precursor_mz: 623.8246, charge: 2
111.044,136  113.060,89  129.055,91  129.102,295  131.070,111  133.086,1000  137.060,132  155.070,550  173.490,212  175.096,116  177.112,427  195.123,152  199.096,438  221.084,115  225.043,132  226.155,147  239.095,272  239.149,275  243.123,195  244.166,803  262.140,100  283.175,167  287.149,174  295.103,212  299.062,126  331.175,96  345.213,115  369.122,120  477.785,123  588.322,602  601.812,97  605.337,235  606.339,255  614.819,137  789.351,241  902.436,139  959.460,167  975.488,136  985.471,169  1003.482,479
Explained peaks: 129.102 (y(1)-H2O) | 226.155 (y(2)-H2O) | 244.166 (y(2)) | 345.213 (y(3)) | 614.819 (p-H2O++) | 789.351 (b(6)) | 902.436 (b(7)) | 975.488 (a(8)) | 985.471 (b(8)-H2O) | 1003.482 (b(8))
Peptide candidates: {"GEW[Dioxidation]RVEITPK": 0.35}
Neutral mass: 1245.635 Da

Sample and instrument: Proteins were subjected to digestion with trypsin. The spectra come from Orbitrap Fusion, and fragmentation was by HCD.